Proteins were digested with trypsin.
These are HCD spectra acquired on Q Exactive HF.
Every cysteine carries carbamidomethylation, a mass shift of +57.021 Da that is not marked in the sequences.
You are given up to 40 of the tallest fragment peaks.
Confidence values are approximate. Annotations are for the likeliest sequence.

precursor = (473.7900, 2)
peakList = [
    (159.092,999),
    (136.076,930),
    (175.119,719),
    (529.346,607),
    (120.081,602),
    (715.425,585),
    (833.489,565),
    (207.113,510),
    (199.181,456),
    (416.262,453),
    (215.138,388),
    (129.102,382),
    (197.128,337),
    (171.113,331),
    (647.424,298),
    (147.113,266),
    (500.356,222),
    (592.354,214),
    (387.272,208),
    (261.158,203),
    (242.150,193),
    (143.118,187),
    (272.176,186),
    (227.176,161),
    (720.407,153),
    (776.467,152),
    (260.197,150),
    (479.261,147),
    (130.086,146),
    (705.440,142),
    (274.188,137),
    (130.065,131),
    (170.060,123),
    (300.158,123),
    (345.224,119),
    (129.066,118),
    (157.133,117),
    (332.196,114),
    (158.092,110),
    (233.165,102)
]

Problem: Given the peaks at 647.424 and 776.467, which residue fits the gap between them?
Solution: Measured gap 129.043 versus residue mass 129.043: a match to glutamate (E).

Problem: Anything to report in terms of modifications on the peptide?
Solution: Modifications to report: none.

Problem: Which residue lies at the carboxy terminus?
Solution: Arginine, R.

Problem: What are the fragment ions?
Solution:
120.081,F immonium
143.118,a2
158.092,y1-NH3
171.113,b2
175.119,y1
274.188,y2
300.158,b3
387.272,y3
500.356,y4
647.424,y5
776.467,y6
833.489,y7

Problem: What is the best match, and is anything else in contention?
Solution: LGEFLIVR
P(correct): 0.99

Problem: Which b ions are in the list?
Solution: b2 and b3.

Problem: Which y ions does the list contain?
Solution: y1, y2, y3, y4, y5, y6 and y7.